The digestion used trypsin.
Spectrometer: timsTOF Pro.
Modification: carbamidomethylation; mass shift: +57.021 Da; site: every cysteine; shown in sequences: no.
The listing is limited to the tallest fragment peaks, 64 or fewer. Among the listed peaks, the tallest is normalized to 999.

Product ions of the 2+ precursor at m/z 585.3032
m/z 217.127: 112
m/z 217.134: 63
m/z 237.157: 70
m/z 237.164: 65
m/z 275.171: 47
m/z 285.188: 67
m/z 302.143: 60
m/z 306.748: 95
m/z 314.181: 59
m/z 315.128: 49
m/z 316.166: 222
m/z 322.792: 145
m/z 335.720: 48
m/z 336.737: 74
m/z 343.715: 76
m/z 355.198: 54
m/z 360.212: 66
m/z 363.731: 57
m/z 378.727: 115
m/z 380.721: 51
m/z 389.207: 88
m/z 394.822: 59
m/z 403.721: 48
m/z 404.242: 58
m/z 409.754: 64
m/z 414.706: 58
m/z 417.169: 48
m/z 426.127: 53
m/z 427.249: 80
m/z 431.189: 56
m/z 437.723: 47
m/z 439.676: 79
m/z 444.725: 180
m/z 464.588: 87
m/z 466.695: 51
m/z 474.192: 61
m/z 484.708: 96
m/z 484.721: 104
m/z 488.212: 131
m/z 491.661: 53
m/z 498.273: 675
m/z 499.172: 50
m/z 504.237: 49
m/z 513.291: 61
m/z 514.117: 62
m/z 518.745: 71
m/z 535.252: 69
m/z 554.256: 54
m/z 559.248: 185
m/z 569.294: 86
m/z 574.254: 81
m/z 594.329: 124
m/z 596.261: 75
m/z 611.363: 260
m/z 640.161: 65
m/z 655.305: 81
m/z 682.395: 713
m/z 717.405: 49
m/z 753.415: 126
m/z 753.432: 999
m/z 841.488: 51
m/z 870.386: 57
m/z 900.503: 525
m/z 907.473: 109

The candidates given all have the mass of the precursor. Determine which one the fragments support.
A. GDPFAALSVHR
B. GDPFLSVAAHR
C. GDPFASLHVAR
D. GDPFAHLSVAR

A (GDPFAALSVHR). Matched b and y ion counts: 8 for A, 3 for B, 5 for C and 5 for D.

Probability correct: 99%
Assigned peaks: y4 (498.273), y5 (611.363), y6 (682.395), y7 (753.432), y8 (900.503), b4 (417.169), b5 (488.212), b6 (559.248), y5-NH3 (594.329), internal-PFA (316.166), internal-DPFA (431.189)